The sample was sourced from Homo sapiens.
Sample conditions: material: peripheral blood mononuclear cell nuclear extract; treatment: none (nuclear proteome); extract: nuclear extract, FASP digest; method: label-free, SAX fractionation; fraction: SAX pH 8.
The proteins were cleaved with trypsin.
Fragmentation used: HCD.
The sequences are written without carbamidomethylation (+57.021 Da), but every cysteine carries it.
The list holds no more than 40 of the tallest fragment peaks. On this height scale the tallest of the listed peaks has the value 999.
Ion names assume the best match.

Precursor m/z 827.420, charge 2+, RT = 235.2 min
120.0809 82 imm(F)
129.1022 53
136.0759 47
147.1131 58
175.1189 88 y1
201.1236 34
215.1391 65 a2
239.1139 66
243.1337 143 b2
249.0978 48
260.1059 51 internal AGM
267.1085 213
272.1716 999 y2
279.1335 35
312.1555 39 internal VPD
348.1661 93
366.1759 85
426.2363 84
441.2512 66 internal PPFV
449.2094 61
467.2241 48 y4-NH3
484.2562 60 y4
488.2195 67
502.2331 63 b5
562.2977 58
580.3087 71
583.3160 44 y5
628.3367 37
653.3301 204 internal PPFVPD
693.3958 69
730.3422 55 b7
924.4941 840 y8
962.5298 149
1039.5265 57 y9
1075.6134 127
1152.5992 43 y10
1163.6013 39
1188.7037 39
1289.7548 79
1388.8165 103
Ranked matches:
1. LEAGMLDPPFVPDPR (prob. 99%)
Molecular formula: C75H116N18O22S; Share of listed intensity explained: 63%; Backbone bonds with an ion: 8 of 14; Source protein: G protein-coupled receptor kinase 5 (GRK5, P34947); Protein positions: 456-470; Taxon: Homo sapiens; Observed mass: 1652.825 Da